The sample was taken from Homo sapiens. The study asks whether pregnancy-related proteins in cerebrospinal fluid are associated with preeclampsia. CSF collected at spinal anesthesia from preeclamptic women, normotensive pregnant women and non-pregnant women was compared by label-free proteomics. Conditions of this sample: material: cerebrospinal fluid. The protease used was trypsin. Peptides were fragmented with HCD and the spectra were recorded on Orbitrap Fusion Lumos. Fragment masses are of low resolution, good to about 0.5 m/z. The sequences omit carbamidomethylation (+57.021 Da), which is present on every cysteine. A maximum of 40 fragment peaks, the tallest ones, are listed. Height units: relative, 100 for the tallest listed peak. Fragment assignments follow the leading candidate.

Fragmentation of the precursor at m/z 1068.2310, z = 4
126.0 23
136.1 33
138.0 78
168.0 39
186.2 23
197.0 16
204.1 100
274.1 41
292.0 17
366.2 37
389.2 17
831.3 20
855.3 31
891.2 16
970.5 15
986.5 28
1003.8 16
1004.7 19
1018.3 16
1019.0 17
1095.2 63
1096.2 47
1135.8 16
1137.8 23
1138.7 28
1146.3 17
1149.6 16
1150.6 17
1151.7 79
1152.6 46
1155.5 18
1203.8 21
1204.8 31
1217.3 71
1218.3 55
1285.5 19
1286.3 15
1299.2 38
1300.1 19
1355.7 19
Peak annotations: 855.3 [y7]; 831.3 [b14²⁺]; 1019.0 [b17²⁺]; 1299.2 [b22²⁺]; 1355.7 [b23²⁺]; 1217.3 [y31³⁺ or b21²⁺]; 136.1 [imm(Y)]
Match: TN[+0.9840]TFRPTMPEEVTRPNYPGIMYLQSDFDLGCTCDDK
Estimated probability: 30%
Competing matches: TNTFRPTMPEEVTRPN[+0.9840]YPGIMYLQSDFDLGCTCDDK - 10%; TNTFRPTMPEEVTRPNYPGIMYLQSDFDLGCTCDDK via the M+1 peak - 10%
Neutral mass: 4268.895 Da